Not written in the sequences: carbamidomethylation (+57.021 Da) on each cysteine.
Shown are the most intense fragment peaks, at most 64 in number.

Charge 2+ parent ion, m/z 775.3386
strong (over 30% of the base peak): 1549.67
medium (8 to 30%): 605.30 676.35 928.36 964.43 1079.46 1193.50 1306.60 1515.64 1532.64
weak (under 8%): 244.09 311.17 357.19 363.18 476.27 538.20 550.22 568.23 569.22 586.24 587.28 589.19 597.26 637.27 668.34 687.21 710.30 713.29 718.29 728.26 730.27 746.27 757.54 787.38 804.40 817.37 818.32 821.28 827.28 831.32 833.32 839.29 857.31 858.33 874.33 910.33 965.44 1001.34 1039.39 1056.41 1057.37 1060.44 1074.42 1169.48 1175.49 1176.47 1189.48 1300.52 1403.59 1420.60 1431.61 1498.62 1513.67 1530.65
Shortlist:
* ENINDCQAEIESK (prob. 0.99)
Modifications: only the fixed ones; Formula: C61H100N18O27S; Matched intensity: 75%; Bonds covered: 10 of 12; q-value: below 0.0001; Species: Periconia digitata; Neutral mass: 1548.663 Da; Residues whose order the peaks leave open: E1-N2, E11-S12
Interpreted peaks: 363.18 y(3), 476.27 y(4), 605.30 y(5), 676.35 y(6), 804.40 y(7), 964.43 y(8), 1079.46 y(9), 1193.50 y(10), 597.26 y(10)++, 1306.60 y(11), 244.09 b(2), 586.24 b(5), 746.27 b(6), 874.33 b(7), 1074.42 b(9), 1403.59 b(12), 787.38 y(7)-NH3, 1175.49 y(10)-H2O, 1176.47 y(10)-NH3, 568.23 b(5)-H2O, 569.22 b(5)-NH3, 728.26 b(6)-H2O, 857.31 b(7)-NH3, 928.36 b(8)-NH3, 1056.41 b(9)-H2O, 1057.37 b(9)-NH3, 1169.48 b(10)-H2O, 1549.67 prec

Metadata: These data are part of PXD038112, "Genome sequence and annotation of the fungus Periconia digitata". Taxonomy: Periconia digitata. Experimental condition: strain: Y3 (CNCM I-4278); material: mycelium. The peptides result from digestion with trypsin. These spectra were measured on timsTOF Pro.